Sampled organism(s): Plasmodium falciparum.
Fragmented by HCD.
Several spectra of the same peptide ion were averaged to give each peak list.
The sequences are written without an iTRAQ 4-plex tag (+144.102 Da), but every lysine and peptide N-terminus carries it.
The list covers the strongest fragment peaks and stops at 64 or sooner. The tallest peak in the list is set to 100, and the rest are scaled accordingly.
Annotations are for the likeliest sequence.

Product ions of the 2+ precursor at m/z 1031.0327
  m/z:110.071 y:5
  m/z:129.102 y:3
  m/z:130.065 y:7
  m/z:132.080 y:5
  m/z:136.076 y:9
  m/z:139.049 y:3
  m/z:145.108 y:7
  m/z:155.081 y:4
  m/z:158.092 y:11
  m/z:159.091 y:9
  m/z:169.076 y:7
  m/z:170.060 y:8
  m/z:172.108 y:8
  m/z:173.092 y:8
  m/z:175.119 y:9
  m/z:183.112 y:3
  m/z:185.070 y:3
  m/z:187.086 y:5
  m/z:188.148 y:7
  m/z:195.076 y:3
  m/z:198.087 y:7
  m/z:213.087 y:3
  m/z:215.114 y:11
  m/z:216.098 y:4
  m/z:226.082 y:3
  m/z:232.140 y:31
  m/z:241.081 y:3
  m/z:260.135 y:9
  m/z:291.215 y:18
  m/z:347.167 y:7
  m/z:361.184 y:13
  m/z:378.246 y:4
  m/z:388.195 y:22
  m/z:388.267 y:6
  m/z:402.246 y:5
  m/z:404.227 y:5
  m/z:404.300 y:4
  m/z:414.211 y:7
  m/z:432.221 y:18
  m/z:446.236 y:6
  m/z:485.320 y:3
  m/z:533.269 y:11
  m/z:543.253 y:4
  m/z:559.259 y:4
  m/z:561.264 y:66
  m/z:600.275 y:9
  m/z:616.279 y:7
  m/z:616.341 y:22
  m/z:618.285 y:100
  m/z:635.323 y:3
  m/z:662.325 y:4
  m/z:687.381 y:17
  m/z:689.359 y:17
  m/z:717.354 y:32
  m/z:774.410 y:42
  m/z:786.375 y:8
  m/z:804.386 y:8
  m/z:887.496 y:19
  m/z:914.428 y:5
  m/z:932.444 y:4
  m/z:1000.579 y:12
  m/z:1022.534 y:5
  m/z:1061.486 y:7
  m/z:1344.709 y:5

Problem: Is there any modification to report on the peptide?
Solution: Nope.

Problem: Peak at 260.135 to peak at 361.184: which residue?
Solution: Spacing 101.049 -> threonine (T), residue mass 101.048.

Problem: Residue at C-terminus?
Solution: Arginine, symbol R.

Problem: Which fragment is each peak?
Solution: 175.119 y1 +R, 232.140 y2 +G, 347.167 y3 +D, 446.236 y4 +V, 616.341 y6 +GL, 687.381 y7 +A, 774.410 y8 +S, 887.496 y9 +I, 1000.579 y10 +L, 1344.709 y13 +SQE, 260.135 b1 +D, 361.184 b2 +T, 432.221 b3 +A, 561.264 b4 +E, 618.285 b5 +G, 717.354 b6 +V, 804.386 b7 +S, 932.444 b8 +Q, 1061.486 b9 +E, 158.092 y1-NH3, 215.114 y2-NH3, 414.211 b3-H2O, 543.253 b4-H2O, 600.275 b5-H2O, 786.375 b7-H2O, 914.428 b8-H2O, 404.227 a3, 533.269 a4, 689.359 a6, 155.081 int TA-H2O, 173.092 int TA, 198.087 int SQ-H2O, 216.098 int SQ, 145.108 tag ion

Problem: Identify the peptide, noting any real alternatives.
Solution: DTAEGVSQELISAGLVDGR 0.99

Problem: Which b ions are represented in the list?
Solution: b1, b2, b3, b4, b5, b6, b7, b8 and b9.

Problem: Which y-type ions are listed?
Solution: y1, y2, y3, y4, y6, y7, y8, y9, y10 and y13.

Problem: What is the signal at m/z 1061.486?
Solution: The identity of the m/z 1061.486 peak is b9: the first 9 residues (DTAEGVSQE), charge 1+.